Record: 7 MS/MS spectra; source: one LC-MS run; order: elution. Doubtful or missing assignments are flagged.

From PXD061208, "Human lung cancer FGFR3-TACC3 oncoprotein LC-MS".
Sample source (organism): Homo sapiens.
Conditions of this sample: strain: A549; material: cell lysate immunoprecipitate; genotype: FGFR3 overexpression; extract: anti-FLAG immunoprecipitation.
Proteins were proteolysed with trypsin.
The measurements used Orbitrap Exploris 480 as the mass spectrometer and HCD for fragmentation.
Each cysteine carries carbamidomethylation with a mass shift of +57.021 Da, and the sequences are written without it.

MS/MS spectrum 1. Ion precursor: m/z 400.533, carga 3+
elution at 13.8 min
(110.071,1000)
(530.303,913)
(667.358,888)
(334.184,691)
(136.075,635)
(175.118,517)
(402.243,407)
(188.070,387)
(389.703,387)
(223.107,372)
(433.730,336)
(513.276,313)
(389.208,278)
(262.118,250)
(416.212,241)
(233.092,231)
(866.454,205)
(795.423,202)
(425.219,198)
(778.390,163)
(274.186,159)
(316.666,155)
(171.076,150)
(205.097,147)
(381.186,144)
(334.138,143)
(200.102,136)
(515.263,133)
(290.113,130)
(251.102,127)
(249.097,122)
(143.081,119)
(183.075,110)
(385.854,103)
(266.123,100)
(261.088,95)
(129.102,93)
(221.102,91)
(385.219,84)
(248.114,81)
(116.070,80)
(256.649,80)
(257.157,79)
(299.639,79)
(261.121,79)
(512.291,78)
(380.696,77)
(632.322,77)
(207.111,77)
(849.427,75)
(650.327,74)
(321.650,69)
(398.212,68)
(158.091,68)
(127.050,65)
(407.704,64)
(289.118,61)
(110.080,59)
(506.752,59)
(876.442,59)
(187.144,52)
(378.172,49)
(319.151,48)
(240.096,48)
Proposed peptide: T(-18.01)SYAQHQQVR (confidence 50%) / TS(-18.01)YAQHQQVR (confidence 40%)
Organism: Homo sapiens
Explained peaks (best match):
110.071: H immonium
136.075: Y immonium
143.081: a2
158.091: y1-NH3
171.076: b2
175.118: y1
200.102: internal-AQ
223.107: internal-SY-CO
233.092: internal-SY-H2O
251.102: internal-SY
257.157: y2-NH3
266.123: internal-QH
274.186: y2
334.138: b3
334.184: y5 2+
385.219: y3-NH3
389.703: y6-NH3 2+
398.212: y6 2+
402.243: y3
425.219: y7-NH3 2+
433.730: y7 2+
506.752: y8-NH3 2+
512.291: y4-H2O
513.276: y4-NH3
515.263: y8 2+
530.303: y4
650.327: y5-NH3
667.358: y5
778.390: y6-NH3
795.423: y6
849.427: y7-NH3
866.454: y7

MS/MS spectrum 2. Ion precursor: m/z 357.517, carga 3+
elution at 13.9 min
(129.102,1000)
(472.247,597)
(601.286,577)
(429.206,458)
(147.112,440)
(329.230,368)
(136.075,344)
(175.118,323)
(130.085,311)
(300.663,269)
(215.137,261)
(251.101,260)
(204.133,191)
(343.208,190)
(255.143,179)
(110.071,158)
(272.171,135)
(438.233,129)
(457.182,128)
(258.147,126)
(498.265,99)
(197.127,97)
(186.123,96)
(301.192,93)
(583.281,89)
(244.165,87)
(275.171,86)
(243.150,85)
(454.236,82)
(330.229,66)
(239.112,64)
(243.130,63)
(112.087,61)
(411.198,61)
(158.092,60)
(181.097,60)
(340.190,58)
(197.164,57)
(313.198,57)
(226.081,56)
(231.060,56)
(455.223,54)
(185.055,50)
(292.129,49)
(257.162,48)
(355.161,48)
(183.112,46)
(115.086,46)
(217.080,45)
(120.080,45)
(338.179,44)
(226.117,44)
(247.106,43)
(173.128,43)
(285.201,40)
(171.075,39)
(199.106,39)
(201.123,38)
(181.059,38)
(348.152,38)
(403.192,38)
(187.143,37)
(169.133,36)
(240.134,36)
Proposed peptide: KLDDTPS(-18.01)GAGK (confidence 50%) / KLDDT(-18.01)PSGAGK (confidence 25%) / KLDD(-18.01)TPSGAGK (confidence 5%) / something unlisted (confidence 20%)
Explained peaks (best match):
129.102: y1-H2O
130.085: y1-NH3
147.112: y1
186.123: y2-H2O
204.133: y2
257.162: y3-H2O
258.147: y3-NH3
275.171: y3
340.190: b3-NH3
454.236: b4-H2O
472.247: b4
498.265: y6

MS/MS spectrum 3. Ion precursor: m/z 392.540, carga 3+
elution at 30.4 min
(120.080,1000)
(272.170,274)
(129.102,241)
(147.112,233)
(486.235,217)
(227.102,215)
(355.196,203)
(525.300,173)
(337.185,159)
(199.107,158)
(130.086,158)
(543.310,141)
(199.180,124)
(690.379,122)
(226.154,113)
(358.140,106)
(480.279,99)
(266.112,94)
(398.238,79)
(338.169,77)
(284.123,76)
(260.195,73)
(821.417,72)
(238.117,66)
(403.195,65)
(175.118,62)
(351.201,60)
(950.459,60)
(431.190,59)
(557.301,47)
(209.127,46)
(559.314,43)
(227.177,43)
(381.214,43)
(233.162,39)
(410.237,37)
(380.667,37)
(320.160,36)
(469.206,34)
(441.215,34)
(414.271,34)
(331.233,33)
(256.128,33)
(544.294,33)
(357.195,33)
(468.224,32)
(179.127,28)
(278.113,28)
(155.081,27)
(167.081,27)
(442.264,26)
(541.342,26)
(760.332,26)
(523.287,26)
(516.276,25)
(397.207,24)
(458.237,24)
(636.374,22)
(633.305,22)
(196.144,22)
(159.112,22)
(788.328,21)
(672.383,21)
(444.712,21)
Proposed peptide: KPEMFET(-18.01)AIK (confidence 70%) / KPEMFE(-18.01)TAIK (confidence 15%)
Organism: Homo sapiens
Explained peaks (best match):
120.080: F immonium
129.102: y1-H2O
130.086: y1-NH3
147.112: y1
155.081: internal-T(-18.01)A
199.107: internal-PE-CO
209.127: b2-NH3
226.154: b2
227.102: internal-PE
260.195: y2
266.112: internal-ET(-18.01)A-H2O
284.123: internal-ET(-18.01)A
331.233: y3
337.185: b3-H2O
338.169: b3-NH3
355.196: b3
358.140: internal-PEM
397.207: internal-ET(-18.01)AI
414.271: y4
431.190: internal-FET(-18.01)A
468.224: b4-H2O
469.206: b4-NH3
486.235: b4
525.300: y5-H2O
543.310: y5
633.305: b5
690.379: y6
821.417: y7
950.459: y8

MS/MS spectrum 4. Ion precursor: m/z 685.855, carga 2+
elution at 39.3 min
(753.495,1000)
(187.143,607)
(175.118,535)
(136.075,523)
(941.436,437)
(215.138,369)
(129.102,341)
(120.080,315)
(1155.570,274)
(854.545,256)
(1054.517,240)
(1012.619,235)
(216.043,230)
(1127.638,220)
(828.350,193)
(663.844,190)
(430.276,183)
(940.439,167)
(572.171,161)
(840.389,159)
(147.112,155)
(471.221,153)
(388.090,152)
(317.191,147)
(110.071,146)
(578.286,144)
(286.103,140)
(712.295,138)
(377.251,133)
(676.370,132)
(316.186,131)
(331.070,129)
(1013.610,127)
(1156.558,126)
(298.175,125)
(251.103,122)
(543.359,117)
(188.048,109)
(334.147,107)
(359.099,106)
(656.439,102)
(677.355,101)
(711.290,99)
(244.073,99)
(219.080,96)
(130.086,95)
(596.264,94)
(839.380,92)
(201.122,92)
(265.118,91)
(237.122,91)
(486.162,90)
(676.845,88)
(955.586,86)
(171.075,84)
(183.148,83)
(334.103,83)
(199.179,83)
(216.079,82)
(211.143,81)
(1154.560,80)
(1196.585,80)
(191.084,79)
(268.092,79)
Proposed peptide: no peptide assigned

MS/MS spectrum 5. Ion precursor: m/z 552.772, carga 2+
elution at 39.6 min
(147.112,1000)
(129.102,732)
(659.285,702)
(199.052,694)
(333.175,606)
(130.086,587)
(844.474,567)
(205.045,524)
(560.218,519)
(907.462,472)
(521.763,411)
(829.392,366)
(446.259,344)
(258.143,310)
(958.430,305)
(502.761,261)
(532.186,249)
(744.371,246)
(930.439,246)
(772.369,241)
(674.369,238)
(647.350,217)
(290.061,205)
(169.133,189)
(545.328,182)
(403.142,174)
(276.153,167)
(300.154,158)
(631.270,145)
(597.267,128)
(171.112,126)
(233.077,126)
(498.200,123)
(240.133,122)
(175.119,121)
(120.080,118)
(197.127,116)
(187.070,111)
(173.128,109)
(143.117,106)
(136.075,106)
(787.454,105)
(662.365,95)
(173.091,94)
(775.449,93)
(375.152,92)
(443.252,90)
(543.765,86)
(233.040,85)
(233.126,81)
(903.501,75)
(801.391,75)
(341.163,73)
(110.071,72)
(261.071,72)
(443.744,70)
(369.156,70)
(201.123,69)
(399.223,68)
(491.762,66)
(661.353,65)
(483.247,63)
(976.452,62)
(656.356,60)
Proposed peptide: none found

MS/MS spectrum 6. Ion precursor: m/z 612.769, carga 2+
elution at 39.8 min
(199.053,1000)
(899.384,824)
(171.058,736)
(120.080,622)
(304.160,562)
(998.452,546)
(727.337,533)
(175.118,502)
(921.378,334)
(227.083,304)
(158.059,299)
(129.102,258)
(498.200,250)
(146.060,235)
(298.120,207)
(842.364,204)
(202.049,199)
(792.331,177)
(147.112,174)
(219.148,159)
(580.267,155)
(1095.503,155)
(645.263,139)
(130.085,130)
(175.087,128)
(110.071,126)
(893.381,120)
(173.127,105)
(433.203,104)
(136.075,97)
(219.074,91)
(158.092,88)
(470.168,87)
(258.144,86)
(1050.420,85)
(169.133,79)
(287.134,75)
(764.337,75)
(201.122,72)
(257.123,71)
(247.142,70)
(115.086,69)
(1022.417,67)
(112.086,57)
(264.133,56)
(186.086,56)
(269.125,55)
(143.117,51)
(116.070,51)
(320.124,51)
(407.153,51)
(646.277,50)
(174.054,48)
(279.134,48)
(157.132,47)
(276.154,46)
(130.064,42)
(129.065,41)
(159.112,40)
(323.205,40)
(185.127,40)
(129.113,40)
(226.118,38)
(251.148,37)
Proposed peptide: unidentified

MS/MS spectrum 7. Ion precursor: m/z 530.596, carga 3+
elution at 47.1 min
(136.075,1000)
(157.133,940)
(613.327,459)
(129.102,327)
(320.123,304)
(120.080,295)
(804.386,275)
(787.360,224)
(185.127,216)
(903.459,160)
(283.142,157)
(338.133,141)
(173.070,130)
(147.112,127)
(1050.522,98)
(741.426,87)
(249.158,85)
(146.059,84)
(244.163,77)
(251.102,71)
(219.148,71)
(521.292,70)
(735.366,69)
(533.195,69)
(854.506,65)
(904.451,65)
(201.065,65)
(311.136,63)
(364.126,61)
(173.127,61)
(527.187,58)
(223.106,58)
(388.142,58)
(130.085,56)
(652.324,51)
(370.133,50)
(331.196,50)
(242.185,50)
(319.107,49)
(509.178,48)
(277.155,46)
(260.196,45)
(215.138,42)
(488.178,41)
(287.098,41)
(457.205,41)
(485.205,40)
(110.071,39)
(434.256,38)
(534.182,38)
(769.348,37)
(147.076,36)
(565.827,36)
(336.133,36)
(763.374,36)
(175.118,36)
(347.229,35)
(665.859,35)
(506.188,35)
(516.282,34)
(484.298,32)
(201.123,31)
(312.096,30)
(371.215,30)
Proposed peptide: AISSYFVST(-18.01)MSSSIK (confidence 80%) / AISSYFVS(-18.01)TMSSSIK (confidence 5%)
Organism: Homo sapiens
Explained peaks (best match):
120.080: F immonium
129.102: y1-H2O
130.085: y1-NH3
136.075: Y immonium
147.112: y1
157.133: a2
173.127: internal-IS-CO
185.127: b2
201.123: internal-IS
223.106: internal-SY-CO
242.185: y2-H2O
244.163: a3
251.102: internal-SY
260.196: y2
283.142: internal-YF-CO
311.136: internal-YF
320.123: internal-SSY-H2O
338.133: internal-SSY
347.229: y3
434.256: y4
521.292: y5
652.324: y6
735.366: y7
804.386: y8-H2O
903.459: y9-H2O
904.451: y9-NH3
1050.522: y10-H2O